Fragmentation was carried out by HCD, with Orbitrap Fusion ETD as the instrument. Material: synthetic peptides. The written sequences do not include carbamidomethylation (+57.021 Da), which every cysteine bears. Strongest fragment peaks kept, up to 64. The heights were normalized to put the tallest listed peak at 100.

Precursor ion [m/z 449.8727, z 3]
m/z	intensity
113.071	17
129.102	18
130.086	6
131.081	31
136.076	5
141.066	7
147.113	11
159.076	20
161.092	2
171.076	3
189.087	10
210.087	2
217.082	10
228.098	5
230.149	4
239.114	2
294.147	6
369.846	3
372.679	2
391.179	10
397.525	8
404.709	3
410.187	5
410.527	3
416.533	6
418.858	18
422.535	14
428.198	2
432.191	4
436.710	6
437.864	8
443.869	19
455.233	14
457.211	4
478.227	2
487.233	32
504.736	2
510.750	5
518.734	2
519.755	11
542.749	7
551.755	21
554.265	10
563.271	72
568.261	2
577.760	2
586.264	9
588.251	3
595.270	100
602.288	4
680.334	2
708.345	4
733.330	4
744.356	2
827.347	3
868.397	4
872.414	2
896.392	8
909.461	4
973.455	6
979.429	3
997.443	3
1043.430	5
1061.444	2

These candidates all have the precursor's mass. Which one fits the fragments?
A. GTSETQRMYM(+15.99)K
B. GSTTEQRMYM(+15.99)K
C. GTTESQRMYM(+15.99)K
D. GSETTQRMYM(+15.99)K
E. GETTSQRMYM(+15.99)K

A, which is GTSETQRMYM(+15.99)K. Matches among the b and y ions: 13 for A, 10 for B, 10 for C, 11 for D and 8 for E.

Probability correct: 98%
Identified fragments: 595.270 y(9)^2+, 563.271 y(9)-64^2+, 487.233 y(7)^2+, 131.081 a(2), 551.755 y(8)^2+, 159.076 b(2), 443.869 parent-18^3+, 129.102 y(1)-18, 455.233 y(7)-64^2+, 519.755 y(8)-64^2+, 147.113 y(1), 189.087 int TS, 217.082 int SE, 542.749 y(8)-18^2+, 141.066 b(2)-18, 130.086 y(1)-17, 294.147 y(2), 436.710 y(6)^2+, 973.455 y(7), 228.098 b(3)-18, 136.076 immonium Y, 230.149 y(2)-64, 909.461 y(7)-64, 457.211 y(3), 171.076 int TS-18, 588.251 y(4), 404.709 y(6)-64^2+, 872.414 y(6), 478.227 y(7)-18^2+, 161.092 int TS-28, 428.198 y(6)-17^2+, 518.734 b(9)-18^2+, 744.356 y(5), 372.679 y(5)^2+